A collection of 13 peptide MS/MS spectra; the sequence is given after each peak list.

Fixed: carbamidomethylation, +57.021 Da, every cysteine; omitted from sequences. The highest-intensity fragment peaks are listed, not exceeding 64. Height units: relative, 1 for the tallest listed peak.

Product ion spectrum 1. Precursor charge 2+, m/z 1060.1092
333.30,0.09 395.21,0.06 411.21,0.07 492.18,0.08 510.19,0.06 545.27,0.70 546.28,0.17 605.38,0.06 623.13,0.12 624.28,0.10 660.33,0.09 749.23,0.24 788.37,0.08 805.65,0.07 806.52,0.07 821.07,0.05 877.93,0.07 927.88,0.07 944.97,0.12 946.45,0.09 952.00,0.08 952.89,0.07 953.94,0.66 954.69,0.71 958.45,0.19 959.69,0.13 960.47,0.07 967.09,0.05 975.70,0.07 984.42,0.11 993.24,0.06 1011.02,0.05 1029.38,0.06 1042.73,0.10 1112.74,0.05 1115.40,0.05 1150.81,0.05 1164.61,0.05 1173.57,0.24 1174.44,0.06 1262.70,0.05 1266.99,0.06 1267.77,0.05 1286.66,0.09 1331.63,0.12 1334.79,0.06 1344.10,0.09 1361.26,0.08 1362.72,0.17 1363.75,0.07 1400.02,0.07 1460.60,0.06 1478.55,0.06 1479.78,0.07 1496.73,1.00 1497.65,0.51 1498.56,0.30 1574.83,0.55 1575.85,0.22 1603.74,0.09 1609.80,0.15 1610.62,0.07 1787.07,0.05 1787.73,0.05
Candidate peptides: {"VLPSIIPILSQGLKDPDASR": 0.99}
Fragment annotation: 1496.73 is y14; 545.27 is y5; 953.94 is y18^2; 1574.83 is b15; 1497.65 is y14 13C; 1173.57 is y11; 749.23 is y14^2; 1575.85 is b15 13C; 958.45 is y9; 546.28 is y5 13C; 1609.80 is y15; 944.97 is y18-H2O^2; 623.13 is b6; 1331.63 is b13; 333.30 is y3; 1286.66 is y12; 946.45 is b9; 660.33 is y6; 492.18 is b5-H2O; 788.37 is y7; 1610.62 is y15 13C; 1479.78 is y14-NH3; 1174.44 is y11 13C; 510.19 is b5; 605.38 is b6-H2O; 1787.07 is b17

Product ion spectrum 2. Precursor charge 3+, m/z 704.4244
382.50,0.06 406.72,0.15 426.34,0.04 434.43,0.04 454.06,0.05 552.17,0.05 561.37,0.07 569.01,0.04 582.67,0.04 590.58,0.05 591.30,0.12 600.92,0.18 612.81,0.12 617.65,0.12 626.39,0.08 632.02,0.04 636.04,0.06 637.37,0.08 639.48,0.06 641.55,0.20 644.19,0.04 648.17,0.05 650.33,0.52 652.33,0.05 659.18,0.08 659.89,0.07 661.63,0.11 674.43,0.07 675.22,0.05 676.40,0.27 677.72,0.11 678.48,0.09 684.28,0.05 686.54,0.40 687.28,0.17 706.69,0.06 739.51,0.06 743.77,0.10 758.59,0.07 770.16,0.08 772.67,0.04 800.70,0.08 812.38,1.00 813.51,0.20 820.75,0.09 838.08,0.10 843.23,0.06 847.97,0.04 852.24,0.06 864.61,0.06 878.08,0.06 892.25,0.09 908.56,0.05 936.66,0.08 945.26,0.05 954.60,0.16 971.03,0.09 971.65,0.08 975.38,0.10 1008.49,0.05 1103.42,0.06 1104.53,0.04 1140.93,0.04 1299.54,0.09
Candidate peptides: {"VASAALLLVHQPVPLADVLGK": 0.99}
Fragment annotation: 812.38 is y8; 650.33 is b13^2; 686.54 is y13^2; 813.51 is y8 13C; 600.92 is b12^2; 954.60 is b19^2; 406.72 is y8^2; 677.72 is y13-H2O^2; 975.38 is b10; 743.77 is y14^2; 971.03 is y19^2; 1299.54 is b13; 892.25 is y17^2; 637.37 is y12^2; 626.39 is b7; 1103.42 is b11; 552.17 is b11^2; 1008.49 is y10; 1104.53 is b11 13C

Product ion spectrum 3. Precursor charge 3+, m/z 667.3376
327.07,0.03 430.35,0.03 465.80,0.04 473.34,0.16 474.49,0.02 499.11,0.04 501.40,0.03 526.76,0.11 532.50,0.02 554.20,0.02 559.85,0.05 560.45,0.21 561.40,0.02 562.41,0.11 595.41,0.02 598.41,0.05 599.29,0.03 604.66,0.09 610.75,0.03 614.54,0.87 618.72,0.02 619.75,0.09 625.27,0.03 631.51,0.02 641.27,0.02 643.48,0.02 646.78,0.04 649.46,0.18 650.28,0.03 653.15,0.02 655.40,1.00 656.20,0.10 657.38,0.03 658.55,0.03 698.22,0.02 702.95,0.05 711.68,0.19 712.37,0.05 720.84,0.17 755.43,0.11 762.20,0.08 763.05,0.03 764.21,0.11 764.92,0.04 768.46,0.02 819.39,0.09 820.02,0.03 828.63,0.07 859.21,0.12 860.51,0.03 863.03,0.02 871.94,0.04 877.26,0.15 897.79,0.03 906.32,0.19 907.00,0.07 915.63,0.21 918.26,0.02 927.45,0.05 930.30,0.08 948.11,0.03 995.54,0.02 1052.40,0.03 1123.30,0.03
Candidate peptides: {"AVSSPVKPTNAADTTSPNDK": 0.90}
Fragment annotation: 915.63 is y18^2; 711.68 is b15-H2O^2; 906.32 is y18-H2O^2; 720.84 is b15^2; 473.34 is y4; 877.26 is y8; 859.21 is y8-H2O; 764.21 is b16^2; 526.76 is b11^2; 562.41 is b12^2; 755.43 is b16-H2O^2; 619.75 is b13^2; 819.39 is y16-H2O^2; 762.20 is y7; 930.30 is y9-H2O; 927.45 is b19^2; 871.94 is y17^2; 327.07 is b4-H2O; 1052.40 is b11; 763.05 is y7 13C; 474.49 is y4 13C

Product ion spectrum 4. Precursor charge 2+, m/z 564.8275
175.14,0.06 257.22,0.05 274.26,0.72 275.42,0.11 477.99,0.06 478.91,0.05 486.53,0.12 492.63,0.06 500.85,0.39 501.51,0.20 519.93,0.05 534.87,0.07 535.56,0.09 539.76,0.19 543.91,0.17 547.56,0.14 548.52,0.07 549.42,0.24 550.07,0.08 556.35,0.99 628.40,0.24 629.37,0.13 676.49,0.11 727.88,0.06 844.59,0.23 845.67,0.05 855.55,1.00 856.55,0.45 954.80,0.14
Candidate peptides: {"KRSEKPEVR": 0.98}
Fragment annotation: 855.55 is b7; 274.26 is y2; 856.55 is b7 13C; 500.85 is y8^2; 628.40 is y5; 844.59 is y7; 501.51 is b4; 954.80 is b8; 175.14 is y1; 477.99 is b8^2; 845.67 is y7 13C

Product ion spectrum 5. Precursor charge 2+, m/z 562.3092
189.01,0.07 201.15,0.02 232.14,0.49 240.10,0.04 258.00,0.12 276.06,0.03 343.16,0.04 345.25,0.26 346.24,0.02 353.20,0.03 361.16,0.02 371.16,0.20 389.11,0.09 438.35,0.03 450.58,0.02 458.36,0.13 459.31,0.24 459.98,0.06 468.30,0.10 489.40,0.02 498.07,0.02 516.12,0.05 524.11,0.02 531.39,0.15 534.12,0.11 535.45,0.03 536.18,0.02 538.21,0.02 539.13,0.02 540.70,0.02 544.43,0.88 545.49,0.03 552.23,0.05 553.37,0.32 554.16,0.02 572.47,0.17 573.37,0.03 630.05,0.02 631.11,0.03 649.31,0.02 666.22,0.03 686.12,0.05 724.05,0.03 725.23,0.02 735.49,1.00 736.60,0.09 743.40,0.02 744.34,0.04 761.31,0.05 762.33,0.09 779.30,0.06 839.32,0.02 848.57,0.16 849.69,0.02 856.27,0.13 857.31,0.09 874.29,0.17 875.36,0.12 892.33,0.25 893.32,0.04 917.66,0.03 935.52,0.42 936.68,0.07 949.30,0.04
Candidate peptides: {"STSIYNLLGR": 0.99}
Fragment annotation: 735.49 is y6; 232.14 is y2; 935.52 is y8; 553.37 is precursor-H2O^2; 345.25 is y3; 892.33 is b8; 459.31 is y8-H2O^2; 371.16 is b4-H2O; 572.47 is y5; 874.29 is b8-H2O; 848.57 is y7; 458.36 is y4; 258.00 is b3-H2O; 534.12 is b5-H2O; 468.30 is y8^2; 736.60 is y6 13C; 762.33 is b7-NH3; 389.11 is b4; 189.01 is b2; 936.68 is y8 13C; 779.30 is b7; 761.31 is b7-H2O; 552.23 is b5; 893.32 is b8 13C; 573.37 is y5 13C; 666.22 is b6; 276.06 is b3; 917.66 is y8-H2O; 361.16 is a4; 649.31 is b6-NH3; 849.69 is y7 13C

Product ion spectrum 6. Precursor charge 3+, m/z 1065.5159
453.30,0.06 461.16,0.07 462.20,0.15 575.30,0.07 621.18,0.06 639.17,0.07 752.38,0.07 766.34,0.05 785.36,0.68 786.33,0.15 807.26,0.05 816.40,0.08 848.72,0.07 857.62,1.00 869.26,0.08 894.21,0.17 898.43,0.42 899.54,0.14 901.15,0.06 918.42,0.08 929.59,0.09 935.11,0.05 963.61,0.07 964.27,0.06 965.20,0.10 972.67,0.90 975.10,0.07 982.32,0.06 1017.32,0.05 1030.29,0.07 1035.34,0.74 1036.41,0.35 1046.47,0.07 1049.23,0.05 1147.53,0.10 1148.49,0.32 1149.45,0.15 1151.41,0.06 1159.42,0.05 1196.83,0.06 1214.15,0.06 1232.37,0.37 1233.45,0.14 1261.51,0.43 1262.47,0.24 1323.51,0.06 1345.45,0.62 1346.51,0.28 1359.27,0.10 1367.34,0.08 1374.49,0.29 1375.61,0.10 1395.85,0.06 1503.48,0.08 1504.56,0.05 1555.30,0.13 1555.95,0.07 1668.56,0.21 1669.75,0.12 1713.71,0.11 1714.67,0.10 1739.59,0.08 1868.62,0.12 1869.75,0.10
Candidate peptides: {"STWQSLVVESELPVLVEFWASWCGPCK": 0.99}
Fragment annotation: 1668.56 is b15; 894.21 is y7; 1669.75 is b15 13C; 965.20 is y8; 1147.53 is y19^2; 1359.27 is b12 or b23-NH3^2; 1503.48 is y25^2; 918.42 is y15^2; 1367.34 is b23^2; 1030.29 is b9; 461.16 is y4; 975.10 is y16^2; 1196.83 is y20^2; 1151.41 is y9; 1395.85 is b24^2; 901.15 is b8; 621.18 is y5; 807.26 is y6

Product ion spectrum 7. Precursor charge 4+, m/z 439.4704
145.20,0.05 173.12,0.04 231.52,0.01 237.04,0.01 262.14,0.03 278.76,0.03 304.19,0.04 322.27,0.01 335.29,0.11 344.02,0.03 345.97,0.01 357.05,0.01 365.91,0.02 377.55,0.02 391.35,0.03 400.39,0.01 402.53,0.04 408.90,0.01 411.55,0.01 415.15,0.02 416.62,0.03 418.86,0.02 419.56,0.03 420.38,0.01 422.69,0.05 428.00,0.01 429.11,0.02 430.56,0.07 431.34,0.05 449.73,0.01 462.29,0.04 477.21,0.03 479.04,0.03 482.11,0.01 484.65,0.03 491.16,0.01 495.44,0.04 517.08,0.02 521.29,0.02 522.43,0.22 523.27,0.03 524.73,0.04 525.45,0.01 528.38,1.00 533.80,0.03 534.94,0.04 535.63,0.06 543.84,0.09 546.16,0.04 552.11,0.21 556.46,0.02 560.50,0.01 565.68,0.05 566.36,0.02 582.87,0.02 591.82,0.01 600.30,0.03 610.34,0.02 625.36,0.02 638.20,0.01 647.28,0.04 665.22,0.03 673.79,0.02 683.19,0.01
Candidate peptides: {"TAVHQGIGHQTYAESR": 0.99}
Fragment annotation: 528.38 is y14^3; 522.43 is y14-H2O^3; 552.11 is y15^3; 647.28 is b12^2; 173.12 is b2; 462.29 is y4; 524.73 is y9^2; 262.14 is y2

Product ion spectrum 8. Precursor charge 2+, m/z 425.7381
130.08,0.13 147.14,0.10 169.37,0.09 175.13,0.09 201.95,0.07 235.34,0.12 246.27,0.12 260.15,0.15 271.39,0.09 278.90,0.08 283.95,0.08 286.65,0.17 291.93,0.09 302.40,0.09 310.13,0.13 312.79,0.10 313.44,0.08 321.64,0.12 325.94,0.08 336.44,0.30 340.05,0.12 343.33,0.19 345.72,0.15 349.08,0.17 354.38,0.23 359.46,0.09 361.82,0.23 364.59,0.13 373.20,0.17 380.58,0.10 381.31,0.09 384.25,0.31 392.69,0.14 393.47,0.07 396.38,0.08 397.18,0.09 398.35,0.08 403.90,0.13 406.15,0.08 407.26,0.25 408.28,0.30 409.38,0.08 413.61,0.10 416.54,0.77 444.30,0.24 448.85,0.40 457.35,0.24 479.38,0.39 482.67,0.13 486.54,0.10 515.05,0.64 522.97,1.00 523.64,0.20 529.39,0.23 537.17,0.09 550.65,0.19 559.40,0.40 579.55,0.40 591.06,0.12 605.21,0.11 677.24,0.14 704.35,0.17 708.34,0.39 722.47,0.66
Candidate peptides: {"AGYDALLK": 0.99}
Fragment annotation: 416.54 is precursor-H2O^2; 722.47 is y6; 559.40 is y5; 407.26 is b4; 444.30 is y4; 361.82 is y6^2; 373.20 is y3; 704.35 is b7; 260.15 is y2; 130.08 is y1-NH3; 147.14 is y1

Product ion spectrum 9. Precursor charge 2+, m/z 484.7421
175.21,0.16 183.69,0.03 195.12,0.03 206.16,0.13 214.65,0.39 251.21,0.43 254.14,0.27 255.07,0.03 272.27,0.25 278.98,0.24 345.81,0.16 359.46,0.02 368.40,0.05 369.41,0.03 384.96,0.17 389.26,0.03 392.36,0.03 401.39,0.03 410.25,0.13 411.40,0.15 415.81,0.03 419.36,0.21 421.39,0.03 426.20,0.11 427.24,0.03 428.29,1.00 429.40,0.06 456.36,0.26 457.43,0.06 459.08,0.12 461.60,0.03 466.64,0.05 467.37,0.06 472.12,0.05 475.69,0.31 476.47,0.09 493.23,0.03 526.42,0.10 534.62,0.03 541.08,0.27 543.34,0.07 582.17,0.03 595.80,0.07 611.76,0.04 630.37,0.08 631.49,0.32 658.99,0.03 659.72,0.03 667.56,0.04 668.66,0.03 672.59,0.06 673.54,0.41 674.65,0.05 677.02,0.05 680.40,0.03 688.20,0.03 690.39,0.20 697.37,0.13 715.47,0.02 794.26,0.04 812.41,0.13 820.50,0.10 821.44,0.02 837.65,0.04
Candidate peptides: {"MFFDRPR": 0.99}
Fragment annotation: 428.29 is y3; 251.21 is a2; 475.69 is precursor-H2O^2; 254.14 is y2-H2O; 541.08 is b4; 272.27 is y2; 278.98 is b2; 419.36 is y6^2; 690.39 is y5; 345.81 is y5^2; 175.21 is y1; 410.25 is y3-H2O or y6-H2O^2; 697.37 is b5; 426.20 is b3; 820.50 is y6-NH3; 543.34 is y4; 429.40 is y3 13C; 794.26 is b6; 680.40 is b5-NH3; 427.24 is b3 13C; 821.44 is y6-NH3 13C

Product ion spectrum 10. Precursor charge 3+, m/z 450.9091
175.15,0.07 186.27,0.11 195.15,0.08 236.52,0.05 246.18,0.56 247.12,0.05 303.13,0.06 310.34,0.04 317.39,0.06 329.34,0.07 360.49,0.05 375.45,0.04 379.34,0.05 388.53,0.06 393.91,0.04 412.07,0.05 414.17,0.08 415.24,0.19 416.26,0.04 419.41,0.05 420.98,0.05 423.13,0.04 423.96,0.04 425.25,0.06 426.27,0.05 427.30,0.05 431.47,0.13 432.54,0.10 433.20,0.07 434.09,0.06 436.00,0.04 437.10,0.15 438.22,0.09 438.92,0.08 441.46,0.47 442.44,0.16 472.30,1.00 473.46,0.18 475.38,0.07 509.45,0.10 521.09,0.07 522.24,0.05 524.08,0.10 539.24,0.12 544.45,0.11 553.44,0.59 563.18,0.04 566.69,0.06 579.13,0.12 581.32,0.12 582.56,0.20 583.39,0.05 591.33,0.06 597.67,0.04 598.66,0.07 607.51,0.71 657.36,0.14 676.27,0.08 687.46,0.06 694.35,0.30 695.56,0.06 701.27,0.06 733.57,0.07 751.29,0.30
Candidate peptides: {"HGLESGLGKPEAR": 0.99}
Fragment annotation: 472.30 is y4; 607.51 is y12^2; 553.44 is b11^2; 246.18 is y2; 694.35 is b7; 751.29 is b8; 473.46 is y4 13C; 437.10 is b4; 657.36 is y6; 431.47 is b9-H2O^2; 581.32 is b6; 579.13 is y11^2; 544.45 is b11-H2O^2; 524.08 is b5; 195.15 is b2; 175.15 is y1

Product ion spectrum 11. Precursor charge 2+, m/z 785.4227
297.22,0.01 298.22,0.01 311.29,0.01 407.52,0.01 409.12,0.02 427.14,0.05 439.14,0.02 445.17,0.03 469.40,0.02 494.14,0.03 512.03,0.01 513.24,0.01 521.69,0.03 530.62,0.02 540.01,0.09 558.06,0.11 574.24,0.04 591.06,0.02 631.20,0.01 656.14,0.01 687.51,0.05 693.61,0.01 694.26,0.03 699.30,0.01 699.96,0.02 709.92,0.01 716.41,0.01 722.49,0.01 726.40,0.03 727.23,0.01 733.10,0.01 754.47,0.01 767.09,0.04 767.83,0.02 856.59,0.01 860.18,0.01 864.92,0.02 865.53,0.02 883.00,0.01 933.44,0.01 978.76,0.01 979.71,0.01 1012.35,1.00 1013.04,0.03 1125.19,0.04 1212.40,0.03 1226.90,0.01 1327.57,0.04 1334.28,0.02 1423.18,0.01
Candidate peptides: {"EIDSLPDIINEIAK": 0.90}
Fragment annotation: 1012.35 is y9; 558.06 is b5; 540.01 is b5-H2O; 687.51 is y6; 427.14 is b4-H2O; 1327.57 is y12; 574.24 is y5; 1212.40 is y11; 445.17 is b4

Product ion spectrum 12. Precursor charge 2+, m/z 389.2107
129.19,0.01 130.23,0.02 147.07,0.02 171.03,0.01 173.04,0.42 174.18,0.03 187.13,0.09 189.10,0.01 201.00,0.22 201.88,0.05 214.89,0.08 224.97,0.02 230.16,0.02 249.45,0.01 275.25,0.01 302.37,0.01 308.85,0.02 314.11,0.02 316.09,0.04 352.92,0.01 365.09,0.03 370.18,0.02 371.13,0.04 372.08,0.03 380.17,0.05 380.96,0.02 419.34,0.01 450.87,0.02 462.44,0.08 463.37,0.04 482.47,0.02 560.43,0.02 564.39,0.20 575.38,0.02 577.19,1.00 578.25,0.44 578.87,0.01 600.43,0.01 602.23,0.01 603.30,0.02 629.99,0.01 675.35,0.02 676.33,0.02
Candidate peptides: {"TVDPFAK": 0.98}
Fragment annotation: 577.19 is y5; 578.25 is y5 13C; 173.04 is a2; 201.00 is b2; 380.17 is precursor-H2O^2; 316.09 is b3; 365.09 is y3

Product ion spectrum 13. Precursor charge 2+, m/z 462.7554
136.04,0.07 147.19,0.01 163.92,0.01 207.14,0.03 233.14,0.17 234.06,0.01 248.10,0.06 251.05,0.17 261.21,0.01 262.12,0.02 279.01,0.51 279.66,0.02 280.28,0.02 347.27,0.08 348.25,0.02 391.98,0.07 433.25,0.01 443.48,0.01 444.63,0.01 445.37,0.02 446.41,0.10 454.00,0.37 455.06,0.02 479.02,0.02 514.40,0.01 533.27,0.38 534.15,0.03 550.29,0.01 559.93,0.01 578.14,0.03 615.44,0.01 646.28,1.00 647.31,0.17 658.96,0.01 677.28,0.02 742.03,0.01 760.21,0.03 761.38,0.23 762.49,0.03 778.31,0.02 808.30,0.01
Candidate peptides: {"YDLSVVTK": 0.99}
Fragment annotation: 646.28 is y6; 279.01 is b2; 533.27 is y5; 454.00 is precursor-H2O^2; 761.38 is y7; 251.05 is a2; 647.31 is y6 13C; 446.41 is y4; 347.27 is y3; 391.98 is b3; 248.10 is y2; 762.49 is y7 13C; 578.14 is b5; 760.21 is b7-H2O; 534.15 is y5 13C; 479.02 is b4; 677.28 is b6; 778.31 is b7

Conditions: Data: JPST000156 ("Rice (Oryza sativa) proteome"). The biological source of the sample is Oryza sativa. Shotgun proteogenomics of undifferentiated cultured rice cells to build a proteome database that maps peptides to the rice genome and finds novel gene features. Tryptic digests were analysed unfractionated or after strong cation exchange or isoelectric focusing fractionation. Digestion was done with trypsin. Source instrument: LTQ Orbitrap. Fragment m/z values are accurate only to about 0.5.